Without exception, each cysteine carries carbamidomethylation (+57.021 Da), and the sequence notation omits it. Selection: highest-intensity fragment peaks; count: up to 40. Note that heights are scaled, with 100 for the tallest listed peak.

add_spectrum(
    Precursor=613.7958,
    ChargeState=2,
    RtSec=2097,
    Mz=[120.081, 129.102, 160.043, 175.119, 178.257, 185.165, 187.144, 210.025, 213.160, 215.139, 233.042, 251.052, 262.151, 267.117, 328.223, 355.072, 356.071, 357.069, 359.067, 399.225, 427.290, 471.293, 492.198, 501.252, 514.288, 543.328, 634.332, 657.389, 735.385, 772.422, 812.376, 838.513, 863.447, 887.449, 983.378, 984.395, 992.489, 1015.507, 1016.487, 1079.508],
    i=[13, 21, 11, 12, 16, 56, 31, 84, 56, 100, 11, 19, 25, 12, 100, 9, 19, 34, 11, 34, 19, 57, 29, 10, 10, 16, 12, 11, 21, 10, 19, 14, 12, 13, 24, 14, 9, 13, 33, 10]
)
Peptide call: FSEQTCVLSR
Assignment confidence: 0.90
Molecular formula: C51H83N15O18S | Bonds covered: 7 of 9 | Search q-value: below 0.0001 | Organism: Mus musculus | Precursor neutral mass: 1225.577 Da
What each peak is: y1 +R 175.12, y2 +S 262.15, y5 +CVL 634.33, y6 +T 735.39, y7 +Q 863.45, y8 +E 992.49, y9 +S 1079.51, imm(F) 120.08

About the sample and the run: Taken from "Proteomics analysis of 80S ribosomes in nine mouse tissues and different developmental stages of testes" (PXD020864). Taxonomy: Mus musculus. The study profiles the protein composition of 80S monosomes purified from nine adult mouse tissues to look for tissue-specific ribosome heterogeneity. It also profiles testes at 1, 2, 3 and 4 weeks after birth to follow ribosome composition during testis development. Sample details: material: kidney; time: adult; extract: 80S ribosome (monosome) proteins. The peptides result from digestion with trypsin. The mass spectrometer used was Orbitrap Fusion Lumos, with HCD as the fragmentation method.